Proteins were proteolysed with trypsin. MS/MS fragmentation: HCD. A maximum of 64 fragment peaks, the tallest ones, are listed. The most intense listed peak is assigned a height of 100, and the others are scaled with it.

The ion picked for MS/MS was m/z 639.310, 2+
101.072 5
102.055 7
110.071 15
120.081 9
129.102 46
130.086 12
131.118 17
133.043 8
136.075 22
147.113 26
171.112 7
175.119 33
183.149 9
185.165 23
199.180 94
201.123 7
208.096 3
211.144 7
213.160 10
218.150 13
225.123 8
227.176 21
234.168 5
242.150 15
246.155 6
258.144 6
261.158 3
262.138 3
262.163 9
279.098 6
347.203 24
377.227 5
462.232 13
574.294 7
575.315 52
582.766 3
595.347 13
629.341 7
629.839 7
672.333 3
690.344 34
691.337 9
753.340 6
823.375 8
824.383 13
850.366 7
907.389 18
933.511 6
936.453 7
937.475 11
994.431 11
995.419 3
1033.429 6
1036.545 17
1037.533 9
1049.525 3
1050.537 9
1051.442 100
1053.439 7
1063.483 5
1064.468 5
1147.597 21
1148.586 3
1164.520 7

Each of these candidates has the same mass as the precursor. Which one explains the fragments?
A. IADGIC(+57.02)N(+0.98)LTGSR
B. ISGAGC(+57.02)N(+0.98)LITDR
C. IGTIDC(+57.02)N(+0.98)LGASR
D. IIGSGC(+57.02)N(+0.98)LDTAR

Best fit: D
Matched b and y ions stand at 3 for A, 5 for B, 4 for C and 13 for D.

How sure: 0.99
Matched peaks:
| m/z | ion |
|---|---|
| 175.119 | y1+ |
| 246.155 | y2+ |
| 347.203 | y3+ |
| 462.232 | y4+ |
| 575.315 | y5+ |
| 690.344 | y6+ |
| 850.366 | y7+ |
| 907.389 | y8+ |
| 994.431 | y9+ |
| 1051.442 | y10+ |
| 1164.520 | y11+ |
| 582.766 | y11++ |
| 227.176 | b2+ |
| 672.333 | y6-H2O+ |
| 1033.429 | y10-H2O+ |
| 199.180 | a2+ |
| 171.112 | internal IG |
| 258.144 | internal IGS |
| 133.043 | imm(C(cam)) |